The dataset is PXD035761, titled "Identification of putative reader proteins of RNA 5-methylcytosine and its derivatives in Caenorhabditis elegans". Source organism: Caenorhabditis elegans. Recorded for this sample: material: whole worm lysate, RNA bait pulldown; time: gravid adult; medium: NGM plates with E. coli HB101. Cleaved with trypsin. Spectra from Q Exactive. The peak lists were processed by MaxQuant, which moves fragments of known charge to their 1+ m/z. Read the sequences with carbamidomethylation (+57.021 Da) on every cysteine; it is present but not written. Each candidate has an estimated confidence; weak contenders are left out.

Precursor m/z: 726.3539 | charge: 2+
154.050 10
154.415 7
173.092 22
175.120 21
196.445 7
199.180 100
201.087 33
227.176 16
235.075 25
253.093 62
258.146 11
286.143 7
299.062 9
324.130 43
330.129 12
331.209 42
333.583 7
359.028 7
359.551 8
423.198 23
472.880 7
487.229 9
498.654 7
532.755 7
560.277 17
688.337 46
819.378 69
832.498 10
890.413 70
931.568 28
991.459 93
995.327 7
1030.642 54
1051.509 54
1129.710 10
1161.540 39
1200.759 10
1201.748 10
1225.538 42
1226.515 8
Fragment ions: 175.120 -> y1 +R, 331.209 -> y3 +GV, 688.337 -> y6 +NQD, 819.378 -> y7 +M, 890.413 -> y8 +A, 991.459 -> y9 +T, 1225.538 -> y11 +SM(ox), 227.176 -> b2 +II, 487.229 -> y9-H2O++, 199.180 -> a2, 173.092 -> internal TA, 235.075 -> internal SM(ox)
Top candidate: IISM(ox)TAMNQDGVR, firm
Chemical formula: C58H102N18O21S2
Calculated mass: 1450.6908 Da
Mass error: +1.7 ppm
Intensity explained: 52%
Cleavages seen: 7 of 12
Protein: WD repeat-containing protein 89 (CELE_T18D3.1, Q22540)
Position in protein: 289-301
Observed mass: 1450.693 Da
Residues the ladder does not order: S3-M4, N8-D10, G11-V12